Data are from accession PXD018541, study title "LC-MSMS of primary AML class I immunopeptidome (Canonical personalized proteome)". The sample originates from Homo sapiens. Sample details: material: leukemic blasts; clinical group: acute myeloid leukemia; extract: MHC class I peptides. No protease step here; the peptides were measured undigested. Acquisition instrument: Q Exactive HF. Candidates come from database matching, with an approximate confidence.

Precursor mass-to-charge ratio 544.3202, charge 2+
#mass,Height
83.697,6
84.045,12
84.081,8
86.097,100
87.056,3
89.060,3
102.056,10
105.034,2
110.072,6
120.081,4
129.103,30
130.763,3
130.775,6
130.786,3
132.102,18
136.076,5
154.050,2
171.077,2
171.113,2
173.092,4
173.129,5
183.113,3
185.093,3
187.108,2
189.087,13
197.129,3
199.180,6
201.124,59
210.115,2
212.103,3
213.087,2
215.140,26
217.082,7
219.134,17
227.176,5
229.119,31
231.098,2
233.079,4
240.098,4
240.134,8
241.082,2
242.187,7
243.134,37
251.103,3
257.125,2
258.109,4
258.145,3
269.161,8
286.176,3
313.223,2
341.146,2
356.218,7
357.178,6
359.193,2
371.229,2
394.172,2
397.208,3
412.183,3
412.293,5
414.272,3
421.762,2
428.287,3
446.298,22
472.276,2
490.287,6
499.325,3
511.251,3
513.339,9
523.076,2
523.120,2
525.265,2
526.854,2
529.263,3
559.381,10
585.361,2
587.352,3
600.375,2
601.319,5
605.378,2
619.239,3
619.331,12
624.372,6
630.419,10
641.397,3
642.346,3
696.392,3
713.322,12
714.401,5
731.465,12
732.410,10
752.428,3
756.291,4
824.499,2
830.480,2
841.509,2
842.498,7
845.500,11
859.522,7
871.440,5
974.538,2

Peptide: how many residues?
10 residues.

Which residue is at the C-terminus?
Leucine or isoleucine [L/I].

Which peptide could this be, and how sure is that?
* VEQTAIKVSL, 0.99

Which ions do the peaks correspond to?
84.045 is immonium E-H2O; 84.081 is immonium K-NH3; 86.097 is immonium L/I; 102.056 is immonium E; 132.102 is y(1)+; 173.092 is int. TA; 187.108 is int. VS; 201.124 is a(2)+; 219.134 is y(2)+; 229.119 is b(2)+; 240.098 is int. EQ-H2O; 242.187 is int. IK; 258.109 is int. EQ; 286.176 is int. TAI; 313.223 is int. AIK; 357.178 is b(3)+; 412.293 is int. AIKV; 414.272 is int. TAIK; 428.287 is y(4)-H2O+; 446.298 is y(4)+; 511.251 is b(5)-H2O+; 529.263 is b(5)+; 559.381 is y(5)+; 630.419 is y(6)+; 642.346 is b(6)+; 731.465 is y(7)+; 752.428 is b(7)-H2O+; 841.509 is y(8)-H2O+; 842.498 is y(8)-NH3+; 859.522 is y(8)+

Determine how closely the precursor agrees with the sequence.
The m/z calculates to 544.3215, so the error is -2.4 ppm.